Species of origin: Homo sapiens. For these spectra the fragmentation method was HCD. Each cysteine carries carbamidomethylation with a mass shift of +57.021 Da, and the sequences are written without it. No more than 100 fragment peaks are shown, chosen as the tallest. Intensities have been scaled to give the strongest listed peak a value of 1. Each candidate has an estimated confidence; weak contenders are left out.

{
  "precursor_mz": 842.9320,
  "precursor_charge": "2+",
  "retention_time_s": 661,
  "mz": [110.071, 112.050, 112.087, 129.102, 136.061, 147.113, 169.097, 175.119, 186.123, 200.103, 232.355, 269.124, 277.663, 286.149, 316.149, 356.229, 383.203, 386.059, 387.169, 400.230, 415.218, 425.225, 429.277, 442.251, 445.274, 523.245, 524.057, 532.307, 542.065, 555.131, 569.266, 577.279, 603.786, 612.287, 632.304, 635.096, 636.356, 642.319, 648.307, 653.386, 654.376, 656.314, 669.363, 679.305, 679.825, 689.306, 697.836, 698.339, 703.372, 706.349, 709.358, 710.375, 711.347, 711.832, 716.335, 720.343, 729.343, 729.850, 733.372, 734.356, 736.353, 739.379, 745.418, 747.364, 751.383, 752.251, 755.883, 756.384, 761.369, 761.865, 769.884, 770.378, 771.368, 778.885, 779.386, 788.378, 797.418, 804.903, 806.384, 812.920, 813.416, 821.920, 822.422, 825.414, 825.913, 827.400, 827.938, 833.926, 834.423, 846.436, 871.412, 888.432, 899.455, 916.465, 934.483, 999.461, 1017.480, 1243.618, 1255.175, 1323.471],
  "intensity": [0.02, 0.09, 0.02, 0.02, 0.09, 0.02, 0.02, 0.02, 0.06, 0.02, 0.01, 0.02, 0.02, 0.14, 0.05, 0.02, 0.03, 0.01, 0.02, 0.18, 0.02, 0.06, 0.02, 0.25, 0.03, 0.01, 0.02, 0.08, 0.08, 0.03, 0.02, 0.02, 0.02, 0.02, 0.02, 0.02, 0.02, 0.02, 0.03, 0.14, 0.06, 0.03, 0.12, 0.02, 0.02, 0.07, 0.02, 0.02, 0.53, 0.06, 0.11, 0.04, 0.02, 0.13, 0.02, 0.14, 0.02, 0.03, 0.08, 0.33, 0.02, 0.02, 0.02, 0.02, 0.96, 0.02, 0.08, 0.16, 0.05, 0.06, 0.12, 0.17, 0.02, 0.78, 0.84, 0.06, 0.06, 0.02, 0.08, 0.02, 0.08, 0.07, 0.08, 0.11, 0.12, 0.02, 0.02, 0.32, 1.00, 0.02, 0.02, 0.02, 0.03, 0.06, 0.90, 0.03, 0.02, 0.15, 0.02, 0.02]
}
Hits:
  RERPPDHQHSAQVK (99%)
Mods: none
Elemental formula: C70H113N27O22
Calculated mass: 1683.8553 Da
Error: -3.5 ppm
Intensity explained: 53%
Bond coverage: 11 of 13
Source protein: Extended synaptotagmin-2 (ESYT2, A0FGR8)
Residues: 660-673
Precursor neutral mass: 1683.849 Da
Residues whose order the peaks leave open: R1-E2
Peak annotations: [(110.071, "immonium H"), (112.087, "immonium R-NH3"), (129.102, "y1-H2O"), (147.113, "y1"), (200.103, "int(AQ)"), (269.124, "b2-NH3"), (286.149, "b2"), (356.229, "y3-H2O"), (383.203, "int(ERP)"), (425.225, "b3-NH3"), (442.251, "b3"), (445.274, "y4"), (532.307, "y5"), (577.279, "b9++"), (612.287, "b10-NH3++"), (636.356, "b5"), (656.314, "b11++"), (669.363, "y6"), (711.347, "b12-H2O++"), (711.832, "b12-NH3++"), (720.343, "b12++"), (733.372, "b6-H2O"), (734.356, "b6-NH3"), (751.383, "b6"), (755.883, "y13-H2O++"), (761.369, "b13-NH3++"), (761.865, "b13-NH3++ isotope"), (769.884, "b13++"), (797.418, "y7"), (833.926, "precursor-H2O++"), (834.423, "precursor-NH3++"), (871.412, "b7-NH3"), (888.432, "b7"), (916.465, "y8-H2O"), (934.483, "y8"), (999.461, "b8-NH3"), (1243.618, "y11")]